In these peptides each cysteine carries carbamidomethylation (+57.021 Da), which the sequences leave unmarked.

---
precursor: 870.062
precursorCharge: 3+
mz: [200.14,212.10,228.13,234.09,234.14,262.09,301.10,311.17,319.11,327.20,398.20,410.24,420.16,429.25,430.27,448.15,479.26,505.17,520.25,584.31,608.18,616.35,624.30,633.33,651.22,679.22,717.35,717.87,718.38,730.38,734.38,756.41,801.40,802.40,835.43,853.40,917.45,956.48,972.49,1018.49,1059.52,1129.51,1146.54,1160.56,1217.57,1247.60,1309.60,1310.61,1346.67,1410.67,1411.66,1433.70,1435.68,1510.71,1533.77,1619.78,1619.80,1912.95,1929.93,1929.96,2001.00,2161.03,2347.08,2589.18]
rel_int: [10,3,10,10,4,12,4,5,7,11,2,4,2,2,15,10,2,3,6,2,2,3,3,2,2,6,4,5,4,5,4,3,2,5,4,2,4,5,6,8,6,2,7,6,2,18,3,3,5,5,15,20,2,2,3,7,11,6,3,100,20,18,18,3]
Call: (+43.01)-MSGECAPNVSVSVSTSHTTISGGGSR
Estimated probability: 85%
Alternative assignments: anything else (prob. 15%)
Mods: carbamylation on the N-terminus; Intensity explained: 68%; Bond coverage: 17 of 25; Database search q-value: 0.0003; Species: Homo sapiens; Precursor neutral mass: 2607.164 Da; Stretches of unproven order: P7-V9, S10-V11, S21-R26
Ions assigned:
| m/z | ion |
|---|---|
| 212.10 | internal PN |
| 234.09 | a2 |
| 262.09 | b2 |
| 301.10 | b3-18 |
| 311.17 | internal PNV |
| 319.11 | b3 |
| 398.20 | internal PNVS |
| 420.16 | a4 |
| 448.15 | b4 |
| 520.25 | y6 |
| 608.18 | b5 |
| 624.30 | y13(2+) |
| 633.33 | y7 |
| 651.22 | a6 |
| 679.22 | b6 |
| 717.35 | y15(2+) |
| 734.38 | y8 |
| 801.40 | y17-18(2+) |
| 835.43 | y9 |
| 956.48 | y20-18(2+) |
| 972.49 | y10 |
| 1059.52 | y11 |
| 1160.56 | y12 |
| 1217.57 | y25(2+) |
| 1247.60 | y13 |
| 1346.67 | y14 |
| 1433.70 | y15 |
| 1619.80 | y17 |
| 1912.95 | y20-17 |
| 1929.96 | y20 |
| 2001.00 | y21 |
| 2161.03 | y22 |
| 2347.08 | y24 |

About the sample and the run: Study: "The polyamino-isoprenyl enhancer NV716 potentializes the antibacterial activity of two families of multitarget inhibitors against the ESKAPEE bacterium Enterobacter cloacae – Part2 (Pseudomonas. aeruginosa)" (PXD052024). This sample is of Pseudomonas aeruginosa BWHPSA046 origin. Sample details: strain: PAO1; material: total cell lysate; extract: streptavidin enrichment of desthiobiotin-clicked proteins. The proteins were cleaved with trypsin. Data acquired on Q Exactive Plus. These are deconvoluted peaks, so an ion of higher charge, the precursor included, can appear at its 1+ m/z.